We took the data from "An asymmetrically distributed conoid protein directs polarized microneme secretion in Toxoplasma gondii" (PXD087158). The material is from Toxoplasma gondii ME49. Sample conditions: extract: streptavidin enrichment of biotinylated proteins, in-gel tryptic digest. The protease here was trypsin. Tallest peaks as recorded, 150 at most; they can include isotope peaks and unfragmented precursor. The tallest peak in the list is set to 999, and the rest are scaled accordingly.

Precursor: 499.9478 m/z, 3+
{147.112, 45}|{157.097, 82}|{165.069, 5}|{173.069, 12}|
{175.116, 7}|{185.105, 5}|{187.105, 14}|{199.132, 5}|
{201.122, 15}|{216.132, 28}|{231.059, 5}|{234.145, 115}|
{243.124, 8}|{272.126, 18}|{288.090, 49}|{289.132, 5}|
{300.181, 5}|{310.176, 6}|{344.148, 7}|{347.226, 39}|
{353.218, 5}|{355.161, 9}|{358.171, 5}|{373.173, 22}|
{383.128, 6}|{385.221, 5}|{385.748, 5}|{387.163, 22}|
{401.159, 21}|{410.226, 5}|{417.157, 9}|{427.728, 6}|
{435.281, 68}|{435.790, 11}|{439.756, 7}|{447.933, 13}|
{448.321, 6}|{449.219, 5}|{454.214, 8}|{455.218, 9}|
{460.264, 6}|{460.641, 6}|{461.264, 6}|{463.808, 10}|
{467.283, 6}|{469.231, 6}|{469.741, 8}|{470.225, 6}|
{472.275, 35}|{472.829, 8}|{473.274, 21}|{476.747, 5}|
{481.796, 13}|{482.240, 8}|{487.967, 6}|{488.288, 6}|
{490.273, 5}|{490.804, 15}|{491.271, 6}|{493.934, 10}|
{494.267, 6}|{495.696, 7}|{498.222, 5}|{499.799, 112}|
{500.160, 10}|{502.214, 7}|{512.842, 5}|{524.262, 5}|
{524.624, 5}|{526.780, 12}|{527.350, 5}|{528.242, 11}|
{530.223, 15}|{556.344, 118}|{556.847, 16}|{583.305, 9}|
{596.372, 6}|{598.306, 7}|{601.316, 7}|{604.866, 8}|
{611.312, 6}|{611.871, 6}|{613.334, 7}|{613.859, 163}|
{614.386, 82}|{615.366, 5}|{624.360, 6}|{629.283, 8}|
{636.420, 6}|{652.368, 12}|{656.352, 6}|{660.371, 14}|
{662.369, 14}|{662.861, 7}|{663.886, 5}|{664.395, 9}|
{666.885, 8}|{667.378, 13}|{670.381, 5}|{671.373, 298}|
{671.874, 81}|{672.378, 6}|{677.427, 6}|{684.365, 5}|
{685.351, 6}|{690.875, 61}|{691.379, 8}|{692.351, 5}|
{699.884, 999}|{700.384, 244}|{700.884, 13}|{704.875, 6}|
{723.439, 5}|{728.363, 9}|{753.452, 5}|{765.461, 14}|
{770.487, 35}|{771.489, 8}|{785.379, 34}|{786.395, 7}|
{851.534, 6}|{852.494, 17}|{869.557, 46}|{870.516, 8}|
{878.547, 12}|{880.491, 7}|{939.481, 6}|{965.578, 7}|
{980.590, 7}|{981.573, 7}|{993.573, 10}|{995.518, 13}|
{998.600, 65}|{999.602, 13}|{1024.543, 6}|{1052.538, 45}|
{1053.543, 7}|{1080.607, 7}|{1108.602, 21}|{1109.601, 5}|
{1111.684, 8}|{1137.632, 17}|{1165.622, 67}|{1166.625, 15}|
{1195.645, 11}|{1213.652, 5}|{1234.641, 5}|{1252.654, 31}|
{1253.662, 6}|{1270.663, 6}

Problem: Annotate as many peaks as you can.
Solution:
147.112 → y1
157.097 → b2
201.122 → internal IS
216.132 → y2-H2O
234.145 → y2
272.126 → b3
344.148 → internal DDI
347.226 → y3
385.221 → internal EVR
385.748 → y7++
435.281 → y8++
490.804 → y9-H2O++
556.344 → y10++
556.847 → y10++ 13C
596.372 → y6-H2O
613.859 → y11++
614.386 → y6
629.283 → b6
662.369 → y12-H2O++
662.861 → y12-NH3++
671.373 → y12++
671.874 → y12++ 13C
672.378 → y12++ 13C2
690.875 → y13-H2O++
691.379 → y13-H2O++ 13C
699.884 → y13++
700.384 → y13++ 13C
700.884 → y13++ 13C2
770.487 → y7
771.489 → y7 13C
869.557 → y8
980.590 → y9-H2O
981.573 → y9-NH3
998.600 → y9
999.602 → y9 13C
1111.684 → y10

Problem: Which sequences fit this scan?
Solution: VGDDIEVRPGIISK, probability 0.99